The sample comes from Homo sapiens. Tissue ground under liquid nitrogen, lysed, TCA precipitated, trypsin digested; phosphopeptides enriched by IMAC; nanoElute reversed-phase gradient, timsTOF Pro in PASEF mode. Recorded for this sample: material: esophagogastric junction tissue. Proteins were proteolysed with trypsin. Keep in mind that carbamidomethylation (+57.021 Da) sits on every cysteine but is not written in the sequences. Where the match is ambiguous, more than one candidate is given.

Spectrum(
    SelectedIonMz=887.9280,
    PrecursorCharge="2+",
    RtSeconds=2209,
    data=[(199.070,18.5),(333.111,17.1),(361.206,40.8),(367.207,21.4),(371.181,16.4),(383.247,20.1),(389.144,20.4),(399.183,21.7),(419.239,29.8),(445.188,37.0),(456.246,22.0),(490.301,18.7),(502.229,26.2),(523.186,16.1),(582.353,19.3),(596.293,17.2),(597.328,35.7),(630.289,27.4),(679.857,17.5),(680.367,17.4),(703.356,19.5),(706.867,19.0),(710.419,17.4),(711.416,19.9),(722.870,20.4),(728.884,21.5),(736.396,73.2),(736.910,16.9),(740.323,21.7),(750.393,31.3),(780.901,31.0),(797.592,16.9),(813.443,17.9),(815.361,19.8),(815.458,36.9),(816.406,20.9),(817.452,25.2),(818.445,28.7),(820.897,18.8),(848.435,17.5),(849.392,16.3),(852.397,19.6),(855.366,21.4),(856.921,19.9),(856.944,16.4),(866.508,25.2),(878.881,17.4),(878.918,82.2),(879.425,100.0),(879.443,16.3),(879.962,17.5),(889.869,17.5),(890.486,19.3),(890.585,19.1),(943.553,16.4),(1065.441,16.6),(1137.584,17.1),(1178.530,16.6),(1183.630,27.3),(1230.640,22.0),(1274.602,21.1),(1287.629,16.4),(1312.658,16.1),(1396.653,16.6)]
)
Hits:
- ESDIM[Oxidation]TTN[Deamidated]GVIHVVDK: 30%
Observed mass: 1773.841 Da
Peak annotations: 879.425 [precursor-NH3(2+)], 878.918 [precursor-H2O(2+)], 361.206 [y3], 445.188 [b4], 597.328 [y5], 1183.630 [y11], 866.508 [y8], 199.070 [b2-H2O], 710.419 [y6], 1065.441 [b10], 1178.530 [b11], 1396.653 [b13-H2O], 1312.658 [y12-H2O]